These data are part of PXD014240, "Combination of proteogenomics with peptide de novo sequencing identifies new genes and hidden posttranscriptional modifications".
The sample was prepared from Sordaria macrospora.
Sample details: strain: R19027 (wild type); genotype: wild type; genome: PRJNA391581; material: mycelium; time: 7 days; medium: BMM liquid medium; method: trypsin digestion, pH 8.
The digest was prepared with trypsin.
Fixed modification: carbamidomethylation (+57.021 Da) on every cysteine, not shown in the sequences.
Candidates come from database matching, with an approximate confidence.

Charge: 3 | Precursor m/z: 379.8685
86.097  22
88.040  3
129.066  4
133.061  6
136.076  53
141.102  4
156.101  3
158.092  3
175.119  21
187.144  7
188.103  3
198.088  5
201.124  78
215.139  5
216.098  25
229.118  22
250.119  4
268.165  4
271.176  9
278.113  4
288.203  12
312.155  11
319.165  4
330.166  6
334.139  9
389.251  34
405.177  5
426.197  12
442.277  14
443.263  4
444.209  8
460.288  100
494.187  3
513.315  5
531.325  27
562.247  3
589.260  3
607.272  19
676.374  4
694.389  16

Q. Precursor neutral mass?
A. It is 1136.584 Da, since (m/z − 1.00728) × 3 gives that value.

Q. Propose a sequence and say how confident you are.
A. DITNYAATIR - 99%

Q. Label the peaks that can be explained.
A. y(4) = 460.29, a(2) = 201.12, immonium Y = 136.08, y(3) = 389.25, y(5) = 531.33, int(TN) = 216.10, immonium L/I = 86.10, b(2) = 229.12, y(1) = 175.12, b(5) = 607.27, y(6) = 694.39, y(4)-H2O = 442.28, y(2) = 288.20, b(4)-H2O = 426.20, b(3)-H2O = 312.16, y(2)-NH3 = 271.18, b(4) = 444.21, int(IT-CO) = 187.14, b(3) = 330.17, int(TN-H2O) = 198.09, y(5)-H2O = 513.32, int(IT) = 215.14, int(NY-CO) = 250.12, y(4)-NH3 = 443.26, y(6)-H2O = 676.37, int(NY) = 278.11, y(1)-NH3 = 158.09, a(1) = 88.04, int(TN-CO) = 188.10, b(5)-H2O = 589.26